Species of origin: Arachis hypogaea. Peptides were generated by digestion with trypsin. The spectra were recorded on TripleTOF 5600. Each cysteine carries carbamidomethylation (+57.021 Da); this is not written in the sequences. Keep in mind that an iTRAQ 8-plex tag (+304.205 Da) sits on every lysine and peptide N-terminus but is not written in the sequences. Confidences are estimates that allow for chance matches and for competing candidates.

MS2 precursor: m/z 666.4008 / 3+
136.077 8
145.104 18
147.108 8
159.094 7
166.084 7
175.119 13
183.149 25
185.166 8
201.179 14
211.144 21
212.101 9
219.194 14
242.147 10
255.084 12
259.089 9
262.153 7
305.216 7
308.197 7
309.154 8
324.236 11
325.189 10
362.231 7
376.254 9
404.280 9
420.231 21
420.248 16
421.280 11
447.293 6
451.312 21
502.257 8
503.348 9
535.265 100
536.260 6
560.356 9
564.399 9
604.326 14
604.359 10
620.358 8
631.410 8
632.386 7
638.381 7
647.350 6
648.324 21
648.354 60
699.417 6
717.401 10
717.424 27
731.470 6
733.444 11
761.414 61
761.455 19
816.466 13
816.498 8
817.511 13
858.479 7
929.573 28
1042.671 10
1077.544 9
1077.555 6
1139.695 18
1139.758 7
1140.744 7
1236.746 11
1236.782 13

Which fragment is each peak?
| m/z | ion |
|---|---|
| 175.119 | y1 +R |
| 262.153 | y2 +S |
| 717.424 | y6 |
| 816.498 | y7 +V |
| 929.573 | y8 +I |
| 1042.671 | y9 +I |
| 1139.695 | y10 +P |
| 1236.782 | y11 +P |
| 420.248 | b1 +D |
| 535.265 | b2 +D |
| 648.354 | b3 +I |
| 858.479 | b5 +LP |
| 699.417 | y6-18 |
| 620.358 | a3 |
| 308.197 | internal-LPP |
| 421.280 | internal-ILPP |
| 305.216 | intact tag |

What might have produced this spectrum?
DDILPPIIVLQTLSR
Conf.: 99%